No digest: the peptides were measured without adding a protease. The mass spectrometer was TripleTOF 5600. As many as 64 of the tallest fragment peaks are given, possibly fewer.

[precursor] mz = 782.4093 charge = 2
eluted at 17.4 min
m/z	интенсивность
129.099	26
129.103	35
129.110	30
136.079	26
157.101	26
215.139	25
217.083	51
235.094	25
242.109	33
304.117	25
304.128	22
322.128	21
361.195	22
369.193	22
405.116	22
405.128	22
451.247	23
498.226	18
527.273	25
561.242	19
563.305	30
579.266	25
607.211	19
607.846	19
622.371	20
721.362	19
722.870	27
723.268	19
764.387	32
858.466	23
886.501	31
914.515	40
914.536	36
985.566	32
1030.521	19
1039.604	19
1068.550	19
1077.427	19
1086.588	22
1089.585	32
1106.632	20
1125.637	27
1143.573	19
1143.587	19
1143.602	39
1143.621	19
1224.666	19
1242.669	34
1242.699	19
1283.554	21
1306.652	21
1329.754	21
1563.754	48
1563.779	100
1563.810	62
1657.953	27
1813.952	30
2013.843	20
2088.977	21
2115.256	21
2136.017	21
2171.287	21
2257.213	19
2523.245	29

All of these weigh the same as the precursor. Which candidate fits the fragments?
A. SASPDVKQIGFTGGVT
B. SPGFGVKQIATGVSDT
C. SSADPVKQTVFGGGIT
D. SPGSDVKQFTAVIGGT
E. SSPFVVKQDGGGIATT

The answer is B. For the b and y ions, the match counts are 2 for A, 11 for B, 2 for C, 2 for D and 1 for E.

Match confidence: high
Annotated peaks:
- a2, 157.101
- y2-H2O, 217.083
- y2, 235.094
- b3, 242.109
- y3-H2O, 304.117
- y3, 322.128
- GFGV internal, 361.195
- b6-H2O, 527.273
- y6-H2O, 561.242
- b12-H2O++, 563.305
- y6, 579.266
- b15++, 722.870
- b9, 914.515
- b10, 985.566
- b11, 1086.588
- b12-H2O, 1125.637
- b12, 1143.621
- b13-H2O, 1224.666
- b13, 1242.699
- b14, 1329.754
- precursor, 1563.810